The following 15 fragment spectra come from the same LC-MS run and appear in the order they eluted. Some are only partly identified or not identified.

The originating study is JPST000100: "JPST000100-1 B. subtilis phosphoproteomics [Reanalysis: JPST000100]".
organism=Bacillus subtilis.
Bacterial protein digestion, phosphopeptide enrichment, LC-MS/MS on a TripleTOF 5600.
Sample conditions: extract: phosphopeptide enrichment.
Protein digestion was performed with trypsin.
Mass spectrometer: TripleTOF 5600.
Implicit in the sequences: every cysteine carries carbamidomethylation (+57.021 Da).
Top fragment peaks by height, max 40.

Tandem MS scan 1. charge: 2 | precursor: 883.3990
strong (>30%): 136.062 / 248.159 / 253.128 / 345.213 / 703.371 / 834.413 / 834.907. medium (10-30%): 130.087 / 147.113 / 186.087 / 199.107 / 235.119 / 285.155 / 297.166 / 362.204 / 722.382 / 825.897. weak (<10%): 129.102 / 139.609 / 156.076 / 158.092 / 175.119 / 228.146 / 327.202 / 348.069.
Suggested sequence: RAS(ph)QTSYFNANTPTK
Certainty: about even, 60%
Alternative assignments: RASQTSYFNANT(ph)PTK - less likely, 10%; RASQTS(ph)YFNANTPTK - less likely, 10%; RASQT(ph)SYFNANTPTK - less likely, 5%
Matched peaks under the best match: y1-18 = 129.102 | y1-17 = 130.087 | y1 = 147.113 | b2 = 228.146 | y2 = 248.159 | b3-98 = 297.166 | y3-18 = 327.202 | y3 = 345.213 | p-98(2+) = 834.413 | p-98(2+) iso1 = 834.907

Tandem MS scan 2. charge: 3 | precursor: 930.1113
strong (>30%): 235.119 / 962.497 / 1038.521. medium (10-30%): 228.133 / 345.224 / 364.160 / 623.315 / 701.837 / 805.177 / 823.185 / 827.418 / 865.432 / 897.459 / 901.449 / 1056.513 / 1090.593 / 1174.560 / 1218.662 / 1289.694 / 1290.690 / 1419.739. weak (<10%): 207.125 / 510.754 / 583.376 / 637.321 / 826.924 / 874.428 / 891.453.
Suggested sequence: LNVYRGS(ph)EHPHEAQKPEVYELRG
Certainty: highly likely, 90%
Precursor error: -0.3 ppm
Matched peaks: internal HP-28 = 207.125 | b2 = 228.133 | internal HP = 235.119 | y3 = 345.224 | internal EHP = 364.160 | y5 = 637.321 | y14(2+) = 826.924 | y7 = 865.432 | p-98(3+) = 897.459 | b8-98 = 901.449 | y8 = 962.497 | b9-98 = 1038.521 | y9 = 1090.593 | y10 = 1218.662 | y11 = 1289.694 | y11 iso1 = 1290.690

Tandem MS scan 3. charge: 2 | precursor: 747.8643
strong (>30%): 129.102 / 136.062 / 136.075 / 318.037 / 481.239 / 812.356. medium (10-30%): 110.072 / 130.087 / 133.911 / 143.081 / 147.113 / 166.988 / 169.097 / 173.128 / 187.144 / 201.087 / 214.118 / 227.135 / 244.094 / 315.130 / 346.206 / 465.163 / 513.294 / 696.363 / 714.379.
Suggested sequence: AAAENIIPTS(ph)TGAAK
Certainty: less likely, 35%
Alternative assignments: AAAENIIPT(ph)STGAAK - less likely, 35%; AAAENIIPTST(ph)GAAK - less likely, 15%
Matched peaks under the best match: y1-18 = 129.102 | y1-17 = 130.087 | b2 = 143.081 | y1 = 147.113 | b3 = 214.118 | internal AEN = 315.130 | y4 = 346.206 | y8-98 = 714.379 | y8 = 812.356

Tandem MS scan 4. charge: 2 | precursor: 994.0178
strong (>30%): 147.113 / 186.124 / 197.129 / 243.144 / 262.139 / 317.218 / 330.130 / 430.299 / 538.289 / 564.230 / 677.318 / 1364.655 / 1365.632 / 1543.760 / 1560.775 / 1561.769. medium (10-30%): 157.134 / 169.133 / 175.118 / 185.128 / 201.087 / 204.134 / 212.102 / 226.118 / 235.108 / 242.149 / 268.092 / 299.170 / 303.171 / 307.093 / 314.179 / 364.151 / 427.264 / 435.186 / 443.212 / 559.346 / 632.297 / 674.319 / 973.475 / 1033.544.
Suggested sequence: LAGGKPVYVEGLEENHFK
Certainty: highly likely, 90%
Precursor error: -0.0 ppm | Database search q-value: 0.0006
Matched peaks: y1 = 147.113 | a2 = 157.134 | b2 = 185.128 | b3 = 242.149 | internal GGK = 243.144 | b4 = 299.170 | b5 = 427.264 | y5 = 674.319 | y8 = 973.475 | y11 = 1364.655 | y13-17 = 1543.760 | y13 = 1560.775 | y13 iso1 = 1561.769

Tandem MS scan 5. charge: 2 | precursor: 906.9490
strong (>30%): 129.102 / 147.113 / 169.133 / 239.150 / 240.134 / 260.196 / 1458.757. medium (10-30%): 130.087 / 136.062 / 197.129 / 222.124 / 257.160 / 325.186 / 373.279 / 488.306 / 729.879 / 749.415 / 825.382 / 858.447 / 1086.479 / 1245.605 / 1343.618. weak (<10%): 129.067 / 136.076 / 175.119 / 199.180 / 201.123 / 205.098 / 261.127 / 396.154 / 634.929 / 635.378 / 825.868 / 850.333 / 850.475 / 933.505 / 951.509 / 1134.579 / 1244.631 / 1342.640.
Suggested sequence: KQPVQS(ph)NTTNFDILK
Certainty: more likely than not, 75%
Alternative assignments: KQPVQSNT(ph)TNFDILK - less likely, 15%; KQPVQSNTT(ph)NFDILK - less likely, 5%
Matched peaks under the best match: y1-18 = 129.102 | y1-17 = 130.087 | y1 = 147.113 | internal PV-28 = 169.133 | internal PV = 197.129 | b2-18 = 239.150 | b2-17 = 240.134 | b2 = 257.160 | y2 = 260.196 | internal QPV = 325.186 | y3 = 373.279 | y4 = 488.306 | y5 = 635.378 | y13-98(2+) = 729.879 | y6 = 749.415 | b14-17(2+) = 825.382 | y7 = 850.475 | y8-18 = 933.505 | y8 = 951.509 | y10-98 = 1134.579 | b12-98 = 1342.640 | y13-98 = 1458.757

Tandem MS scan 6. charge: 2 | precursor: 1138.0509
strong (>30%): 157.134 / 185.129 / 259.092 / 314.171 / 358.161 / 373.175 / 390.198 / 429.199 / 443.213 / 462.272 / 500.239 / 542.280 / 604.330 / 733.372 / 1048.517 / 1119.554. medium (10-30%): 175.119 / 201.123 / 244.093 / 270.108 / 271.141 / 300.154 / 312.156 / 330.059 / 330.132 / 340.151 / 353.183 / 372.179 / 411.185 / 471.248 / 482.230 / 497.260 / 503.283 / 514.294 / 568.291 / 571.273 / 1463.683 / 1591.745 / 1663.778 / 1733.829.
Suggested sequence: AIEEVAAGASEQASEVETINEK
Certainty: almost certain, 99%
Precursor error: +0.4 ppm | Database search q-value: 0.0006
Matched peaks: a2 = 157.134 | b2 = 185.129 | internal NE = 244.093 | internal EE = 259.092 | internal AAGA = 271.141 | internal EVA = 300.154 | b3 = 314.171 | internal EEV-18 = 340.151 | internal EEV = 358.161 | internal IEE = 372.179 | y3-17 = 373.175 | y3 = 390.198 | internal EEVA = 429.199 | b4 = 443.213 | internal IEEV = 471.248 | y4 = 503.283 | b5 = 542.280 | y5 = 604.330 | y6 = 733.372 | y9 = 1048.517 | y10 = 1119.554 | y13 = 1463.683 | y15 = 1591.745 | y17 = 1733.829

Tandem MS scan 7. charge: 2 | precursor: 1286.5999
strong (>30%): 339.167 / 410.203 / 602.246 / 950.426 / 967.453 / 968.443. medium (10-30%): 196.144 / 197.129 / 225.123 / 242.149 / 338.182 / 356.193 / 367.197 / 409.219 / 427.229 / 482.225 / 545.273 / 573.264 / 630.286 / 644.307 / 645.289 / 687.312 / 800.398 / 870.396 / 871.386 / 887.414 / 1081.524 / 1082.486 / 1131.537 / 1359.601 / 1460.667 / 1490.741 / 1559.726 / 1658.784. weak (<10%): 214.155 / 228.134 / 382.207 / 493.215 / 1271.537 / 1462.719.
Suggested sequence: QLNAYGGIVVTAS(ph)HNPPEYNGYK
Certainty: about even, 60%
Alternative assignments: QLNAYGGIVVT(ph)ASHNPPEYNGYK - less likely, 30%
Matched peaks under the best match: a2 = 214.155 | b2-17 = 225.123 | internal LN = 228.134 | b2 = 242.149 | b3-18 = 338.182 | b3-17 = 339.167 | b3 = 356.193 | y3 = 367.197 | b4-18 = 409.219 | b4-17 = 410.203 | b4 = 427.229 | b5-17 = 573.264 | b6-17 = 630.286 | y5 = 644.307 | b7-17 = 687.312 | b8-17 = 800.398 | y7 = 870.396 | y8-17 = 950.426 | y8 = 967.453

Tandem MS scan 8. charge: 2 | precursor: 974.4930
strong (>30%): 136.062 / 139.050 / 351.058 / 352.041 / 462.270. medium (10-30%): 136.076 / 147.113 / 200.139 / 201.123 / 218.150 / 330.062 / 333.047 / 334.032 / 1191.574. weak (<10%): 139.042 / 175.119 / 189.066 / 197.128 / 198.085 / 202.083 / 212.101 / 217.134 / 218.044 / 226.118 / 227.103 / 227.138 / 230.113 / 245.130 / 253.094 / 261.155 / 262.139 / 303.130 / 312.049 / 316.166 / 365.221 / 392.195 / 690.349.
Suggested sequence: TSNITQLVADQSGQIMNK
Certainty: highly likely, 90%
Precursor error: -0.9 ppm | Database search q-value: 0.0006
Matched peaks: y1 = 147.113 | y2 = 261.155 | b3 = 303.130 | y3 = 392.195

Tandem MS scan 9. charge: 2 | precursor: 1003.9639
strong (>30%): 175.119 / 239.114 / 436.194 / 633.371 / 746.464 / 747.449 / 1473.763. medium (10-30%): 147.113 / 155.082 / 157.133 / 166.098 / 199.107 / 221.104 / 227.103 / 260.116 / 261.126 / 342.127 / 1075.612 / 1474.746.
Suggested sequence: HTS(ph)QPADDTLDIPTFLR
Certainty: more likely than not, 80%
Alternative assignments: HT(ph)SQPADDTLDIPTFLR - less likely, 10%
Matched peaks under the best match: y1 = 175.119 | internal PT = 199.107 | b2-18 = 221.104 | b2 = 239.114 | b4-98 = 436.194 | y5 = 633.371 | y6 = 746.464 | y9 = 1075.612 | y13 = 1473.763

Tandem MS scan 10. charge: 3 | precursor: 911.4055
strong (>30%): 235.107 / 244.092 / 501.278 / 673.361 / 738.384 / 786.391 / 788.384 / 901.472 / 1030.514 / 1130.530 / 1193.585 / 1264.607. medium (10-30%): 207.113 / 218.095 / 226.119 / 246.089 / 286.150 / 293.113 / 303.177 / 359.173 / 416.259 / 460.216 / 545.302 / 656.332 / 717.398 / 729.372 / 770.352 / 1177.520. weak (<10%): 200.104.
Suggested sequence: DFNNEQNYSDQIAYEIDQEIQR
Certainty: highly likely, 90%
Precursor error: -1.9 ppm | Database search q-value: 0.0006
Matched peaks: a2 = 235.107 | internal NE = 244.092 | y2-17 = 286.150 | internal YE = 293.113 | y2 = 303.177 | y3 = 416.259 | y4 = 545.302 | y5-17 = 656.332 | y5 = 673.361 | y6 = 788.384 | y7 = 901.472 | y8 = 1030.514 | y9 = 1193.585 | y10 = 1264.607

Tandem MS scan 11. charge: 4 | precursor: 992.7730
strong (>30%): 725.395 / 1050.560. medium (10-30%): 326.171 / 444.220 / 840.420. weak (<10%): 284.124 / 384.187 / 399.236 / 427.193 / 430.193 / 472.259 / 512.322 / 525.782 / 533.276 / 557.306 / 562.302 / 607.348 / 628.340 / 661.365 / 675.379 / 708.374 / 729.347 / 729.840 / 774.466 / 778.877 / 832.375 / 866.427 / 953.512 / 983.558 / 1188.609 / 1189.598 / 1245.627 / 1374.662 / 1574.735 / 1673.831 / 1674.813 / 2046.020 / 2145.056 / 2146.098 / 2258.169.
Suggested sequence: GETAAIMNDRSVETVVGMLAVLKAGAAYVPLDPALPGDR
Certainty: highly likely, 90%
Precursor error: +2.1 ppm | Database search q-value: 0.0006
Matched peaks: internal DPA = 284.124 | internal PLD = 326.171 | y4-17 = 427.193 | b5 = 430.193 | y4 = 444.220 | y10(2+) = 525.782 | y5 = 557.306 | internal PLDPAL = 607.348 | y6 = 628.340 | y7-17 = 708.374 | y7 = 725.395 | b14-18(2+) = 729.347 | b14-17(2+) = 729.840 | b15-18(2+) = 778.877 | y8 = 840.420 | y9 = 953.512 | y10 = 1050.560 | b15 = 1574.735 | b16 = 1673.831 | b20 = 2046.020 | b21 = 2145.056 | b22 = 2258.169

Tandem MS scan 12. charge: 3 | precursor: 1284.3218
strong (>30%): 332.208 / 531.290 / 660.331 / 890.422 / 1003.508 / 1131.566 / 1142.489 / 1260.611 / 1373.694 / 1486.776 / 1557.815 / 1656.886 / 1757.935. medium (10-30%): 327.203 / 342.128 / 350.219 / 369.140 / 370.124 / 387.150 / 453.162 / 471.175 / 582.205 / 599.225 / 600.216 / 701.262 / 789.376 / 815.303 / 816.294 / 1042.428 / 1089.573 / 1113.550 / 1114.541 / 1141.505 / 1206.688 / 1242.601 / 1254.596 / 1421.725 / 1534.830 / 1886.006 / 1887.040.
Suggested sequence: QEETETDLNVLAKTYTEKTVAILEQLTEEQLDR
Certainty: highly likely, 90%
Precursor error: +1.7 ppm | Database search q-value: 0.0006
Matched peaks: internal LNV = 327.203 | b3-18 = 369.140 | b3-17 = 370.124 | b3 = 387.150 | b4-17 = 471.175 | y4 = 531.290 | b5-17 = 600.216 | y5 = 660.331 | b6-17 = 701.262 | y6 = 789.376 | b7-18 = 815.303 | b7-17 = 816.294 | y7 = 890.422 | y8 = 1003.508 | b9-18 = 1042.428 | y9-18 = 1113.550 | y9-17 = 1114.541 | y9 = 1131.566 | b10-18 = 1141.505 | b10-17 = 1142.489 | y10-18 = 1242.601 | b11-18 = 1254.596 | y10 = 1260.611 | y11 = 1373.694 | y12 = 1486.776 | y13 = 1557.815 | y14 = 1656.886 | y15 = 1757.935

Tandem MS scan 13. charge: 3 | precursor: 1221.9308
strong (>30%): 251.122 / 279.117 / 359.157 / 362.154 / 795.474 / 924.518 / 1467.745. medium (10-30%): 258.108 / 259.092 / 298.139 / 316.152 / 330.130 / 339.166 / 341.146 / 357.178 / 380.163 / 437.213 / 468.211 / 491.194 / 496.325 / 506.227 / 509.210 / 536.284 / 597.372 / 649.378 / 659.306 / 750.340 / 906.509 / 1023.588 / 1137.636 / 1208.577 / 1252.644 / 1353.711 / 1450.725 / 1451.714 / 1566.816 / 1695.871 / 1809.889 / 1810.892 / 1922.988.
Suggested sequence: MFTEQLDSIISFAEELNEVNTDNVEPTTHVLK
Certainty: almost certain, 99%
Precursor error: +1.2 ppm | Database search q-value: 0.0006
Matched peaks: a2 = 251.122 | internal EQ = 258.108 | internal EE = 259.092 | b2 = 279.117 | internal LDS-18 = 298.139 | internal LDS = 316.152 | internal AEE = 330.130 | internal TEQ-18 = 341.146 | internal QLD = 357.178 | internal TEQ = 359.157 | b3-18 = 362.154 | b3 = 380.163 | internal PTTH = 437.213 | b4-18 = 491.194 | y4 = 496.325 | internal FTEQ = 506.227 | b4 = 509.210 | internal PTTHV = 536.284 | y5 = 597.372 | b6 = 750.340 | y7 = 795.474 | y8-18 = 906.509 | y8 = 924.518 | y9 = 1023.588 | y10 = 1137.636 | y11 = 1252.644 | y12 = 1353.711 | y13-17 = 1450.725 | y13 = 1467.745 | y14 = 1566.816 | y15 = 1695.871 | y16 = 1809.889 | y16 iso1 = 1810.892 | y17 = 1922.988

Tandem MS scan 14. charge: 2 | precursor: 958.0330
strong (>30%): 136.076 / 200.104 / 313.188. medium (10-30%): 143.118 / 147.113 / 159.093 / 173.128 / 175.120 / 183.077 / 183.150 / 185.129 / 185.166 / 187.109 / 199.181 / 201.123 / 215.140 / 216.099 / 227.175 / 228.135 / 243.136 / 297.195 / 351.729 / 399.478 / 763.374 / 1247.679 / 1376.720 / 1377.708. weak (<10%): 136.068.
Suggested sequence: AQLLIEGMIVSLETIER
Certainty: highly likely, 90%
Precursor error: +1.0 ppm | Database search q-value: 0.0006
Matched peaks: y1 = 175.120 | b2-17 = 183.077 | b2 = 200.104 | b3 = 313.188 | y11 = 1247.679 | y12 = 1376.720

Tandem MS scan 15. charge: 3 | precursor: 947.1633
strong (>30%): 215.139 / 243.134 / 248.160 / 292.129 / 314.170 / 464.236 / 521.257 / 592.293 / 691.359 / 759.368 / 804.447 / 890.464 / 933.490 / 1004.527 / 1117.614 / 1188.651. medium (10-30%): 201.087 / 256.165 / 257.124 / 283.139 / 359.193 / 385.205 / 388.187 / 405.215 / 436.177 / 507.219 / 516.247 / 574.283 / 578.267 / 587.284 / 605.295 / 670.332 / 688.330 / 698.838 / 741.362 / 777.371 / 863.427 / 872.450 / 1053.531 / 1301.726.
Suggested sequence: ELYQATAIYSANAAAIAIAEIVAGSETK
Certainty: almost certain, 99%
Precursor error: +1.0 ppm | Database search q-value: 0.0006
Matched peaks: internal AE = 201.087 | a2 = 215.139 | b2 = 243.134 | y2 = 248.160 | internal AAI = 256.165 | internal ANA = 257.124 | internal YQ = 292.129 | internal IAE = 314.170 | y3-18 = 359.193 | b3-18 = 388.187 | internal LYQ = 405.215 | y4 = 464.236 | b4-18 = 516.247 | y5 = 521.257 | y6-18 = 574.283 | b5-18 = 587.284 | y6 = 592.293 | b5 = 605.295 | b6-18 = 688.330 | y7 = 691.359 | b7-18 = 759.368 | b7 = 777.371 | y8 = 804.447 | b8-18 = 872.450 | b8 = 890.464 | y9 = 933.490 | y10 = 1004.527 | b9 = 1053.531 | y11 = 1117.614 | y12 = 1188.651 | y13 = 1301.726